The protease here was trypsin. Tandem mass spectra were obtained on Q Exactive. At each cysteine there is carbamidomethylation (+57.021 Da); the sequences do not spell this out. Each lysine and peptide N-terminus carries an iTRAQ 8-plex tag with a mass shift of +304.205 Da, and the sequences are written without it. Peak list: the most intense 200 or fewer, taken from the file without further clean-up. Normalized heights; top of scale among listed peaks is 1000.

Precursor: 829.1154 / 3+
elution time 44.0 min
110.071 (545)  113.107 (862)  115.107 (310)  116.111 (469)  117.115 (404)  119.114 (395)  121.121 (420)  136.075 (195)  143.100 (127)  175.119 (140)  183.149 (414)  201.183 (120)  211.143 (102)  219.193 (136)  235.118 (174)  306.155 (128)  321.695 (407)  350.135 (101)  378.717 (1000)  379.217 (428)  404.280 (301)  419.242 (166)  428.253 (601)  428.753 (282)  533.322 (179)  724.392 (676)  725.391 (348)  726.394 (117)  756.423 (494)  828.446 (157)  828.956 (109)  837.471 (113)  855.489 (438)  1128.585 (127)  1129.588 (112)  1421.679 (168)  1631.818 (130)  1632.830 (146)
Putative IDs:
  VTHNVPIYEGYALPHAIMR (99%)
PTMs: only the fixed ones
Calculated mass: 2484.3254 Da
Explained intensity: 93%
Cleavages seen: 11 of 18
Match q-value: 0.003
Fragment assignments: 110.071 Imm-H, 113.107 reporter ion, 115.107 reporter ion, 116.111 reporter ion, 117.115 reporter ion, 119.114 reporter ion, 121.121 reporter ion, 136.075 Imm-Y, 175.119 y1, 183.149 int(PI-CO), 211.143 int(PI), 235.118 int(PH), 306.155 y2, 321.695 b3++, 350.135 int(YEG), 378.717 b4++, 379.217 b4++ iso1, 404.280 b1, 419.242 y3, 428.253 b5++, 428.753 b5++ iso1, 533.322 b7++, 724.392 y6, 725.391 y6 iso1, 726.394 y6 iso2, 756.423 b4, 837.471 y7, 855.489 b5, 1128.585 y10, 1129.588 y10 iso1, 1631.818 b12-NH3, 1632.830 b12-NH3 iso1